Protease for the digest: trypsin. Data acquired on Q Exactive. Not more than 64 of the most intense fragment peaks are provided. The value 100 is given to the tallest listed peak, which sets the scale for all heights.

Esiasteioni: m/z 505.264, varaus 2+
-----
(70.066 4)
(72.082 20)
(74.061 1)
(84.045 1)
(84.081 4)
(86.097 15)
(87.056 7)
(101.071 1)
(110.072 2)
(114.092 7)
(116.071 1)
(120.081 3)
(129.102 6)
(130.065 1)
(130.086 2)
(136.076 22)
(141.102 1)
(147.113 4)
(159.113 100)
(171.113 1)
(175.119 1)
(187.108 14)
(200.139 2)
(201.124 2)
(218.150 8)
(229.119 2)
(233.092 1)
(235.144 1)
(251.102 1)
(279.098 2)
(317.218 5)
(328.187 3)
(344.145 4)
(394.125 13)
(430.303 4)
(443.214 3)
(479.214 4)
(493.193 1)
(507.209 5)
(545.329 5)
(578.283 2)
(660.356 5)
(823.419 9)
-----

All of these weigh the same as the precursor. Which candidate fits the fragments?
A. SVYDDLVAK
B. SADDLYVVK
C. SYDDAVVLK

Candidate A: SVYDDLVAK.

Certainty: secure, 99%
Identified fragments:
- immonium V, 72.082
- immonium K-NH3, 84.081
- immonium L/I, 86.097
- y1-H2O, 129.102
- y1-NH3, 130.086
- immonium Y, 136.076
- y1, 147.113
- a2, 159.113
- VA internal, 171.113
- b2, 187.108
- y2-H2O, 200.139
- y2-NH3, 201.124
- y2, 218.150
- DL internal, 229.119
- YD-CO internal, 251.102
- YD internal, 279.098
- y3, 317.218
- DLV internal, 328.187
- DDL internal, 344.145
- YDD internal, 394.125
- y4, 430.303
- DDLV internal, 443.214
- VYDD internal, 493.193
- YDDL internal, 507.209
- y5, 545.329
- y6, 660.356
- y7, 823.419